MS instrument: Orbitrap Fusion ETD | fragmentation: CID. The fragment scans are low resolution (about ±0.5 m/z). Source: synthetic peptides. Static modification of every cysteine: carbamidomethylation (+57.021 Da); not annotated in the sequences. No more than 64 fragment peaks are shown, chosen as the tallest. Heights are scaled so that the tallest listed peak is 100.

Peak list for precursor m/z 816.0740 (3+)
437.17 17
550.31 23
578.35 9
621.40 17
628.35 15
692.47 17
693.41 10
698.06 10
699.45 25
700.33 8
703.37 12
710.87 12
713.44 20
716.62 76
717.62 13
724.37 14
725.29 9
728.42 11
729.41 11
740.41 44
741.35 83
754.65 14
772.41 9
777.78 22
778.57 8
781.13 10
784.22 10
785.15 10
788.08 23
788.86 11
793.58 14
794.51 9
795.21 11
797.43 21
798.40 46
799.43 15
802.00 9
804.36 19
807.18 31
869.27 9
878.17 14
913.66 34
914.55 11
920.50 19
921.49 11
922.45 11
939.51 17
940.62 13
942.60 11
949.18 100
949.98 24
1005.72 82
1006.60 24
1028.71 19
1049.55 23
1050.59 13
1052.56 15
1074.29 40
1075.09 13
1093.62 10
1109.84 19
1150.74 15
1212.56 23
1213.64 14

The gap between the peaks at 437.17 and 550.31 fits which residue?
The peaks are 113.14 apart, matching leucine or isoleucine (L/I) with residue mass 113.08.

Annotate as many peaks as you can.
724.37 y_6 | 939.51 y_8 +QS | 1052.56 y_9 +L | 1212.56 y_10 +C | 699.45 y_12^2 +GK | 878.17 y_15^2 +EVE | 913.66 y_16^2 +A | 949.18 y_17^2 +A | 1005.72 y_18^2 +L | 1074.29 y_19^2 +H | 716.62 y_19^3 | 1109.84 y_20^2 +A | 740.41 y_20^3 | 437.17 b_4 | 550.31 b_5 +L | 621.40 b_6 +A | 692.47 b_7 +A | 920.50 b_9 +EV | 1049.55 b_10 +E | 698.06 b_13^2 +GKC | 754.65 b_14^2 +L | 1028.71 b_19^2 | 1150.74 b_21^2 +ML | 693.41 b_7 M+1 | 940.62 y_8 M+1 | 1050.59 b_10 M+1 | 1213.64 y_10 M+1

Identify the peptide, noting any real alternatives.
DLAHLAAEVEGKCLQSGFEMLK (99%)

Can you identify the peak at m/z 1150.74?
The ion at m/z 1150.74 is b_21^2, corresponding to the first 21 residues (DLAHLAAEVEGKCLQSGFEML), charge 2+.